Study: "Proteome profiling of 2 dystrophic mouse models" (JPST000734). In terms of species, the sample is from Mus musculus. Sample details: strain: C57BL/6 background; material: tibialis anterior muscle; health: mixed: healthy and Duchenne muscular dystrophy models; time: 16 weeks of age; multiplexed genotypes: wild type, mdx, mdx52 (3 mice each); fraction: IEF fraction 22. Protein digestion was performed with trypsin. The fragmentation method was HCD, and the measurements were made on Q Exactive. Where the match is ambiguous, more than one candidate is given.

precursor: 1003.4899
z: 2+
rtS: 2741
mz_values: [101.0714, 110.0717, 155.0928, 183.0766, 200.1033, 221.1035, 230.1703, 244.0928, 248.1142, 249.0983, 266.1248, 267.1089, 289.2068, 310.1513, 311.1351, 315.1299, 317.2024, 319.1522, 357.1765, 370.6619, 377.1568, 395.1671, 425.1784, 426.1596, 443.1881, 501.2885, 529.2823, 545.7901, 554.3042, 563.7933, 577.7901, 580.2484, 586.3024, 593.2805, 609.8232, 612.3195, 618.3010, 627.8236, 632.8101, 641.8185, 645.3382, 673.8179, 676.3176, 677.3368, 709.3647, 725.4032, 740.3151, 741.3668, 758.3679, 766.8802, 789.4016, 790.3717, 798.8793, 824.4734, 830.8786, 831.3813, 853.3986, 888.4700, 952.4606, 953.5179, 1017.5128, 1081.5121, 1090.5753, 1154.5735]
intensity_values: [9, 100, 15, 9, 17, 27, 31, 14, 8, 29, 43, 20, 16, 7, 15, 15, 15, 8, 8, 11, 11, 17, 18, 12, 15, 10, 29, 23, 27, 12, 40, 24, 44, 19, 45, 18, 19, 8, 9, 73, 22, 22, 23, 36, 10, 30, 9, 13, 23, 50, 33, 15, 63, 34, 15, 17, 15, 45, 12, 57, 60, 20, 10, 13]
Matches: {"(tmt)-SM(ox)EM(ox)LVEHQAQDILT": "95%"}
Calculated mass: 2004.9699 Da | Mass error: -2.3 ppm | Cleavages seen: 8 of 14 | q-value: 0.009 | Source protein: 26S proteasome non-ATPase regulatory subunit 13 (Psmd13, Q9WVJ2) | Protein positions: 362-376 | Species: Mus musculus
Assignments:
101.07  imm(Q)
110.07  imm(H)
230.17  whole tag
289.21  a1+
317.20  b1+
529.28  b3-CH4SO+
593.28  b3+
673.82  b9++
676.32  b4-CH4SO+
740.32  b4+
789.40  b5-CH4SO+
830.88  b12++
831.38  b12++ isotope
853.40  b5+
888.47  b6-CH4SO+
952.46  b6+
1017.51  b7-CH4SO+
1081.51  b7+
1154.57  b8-CH4SO+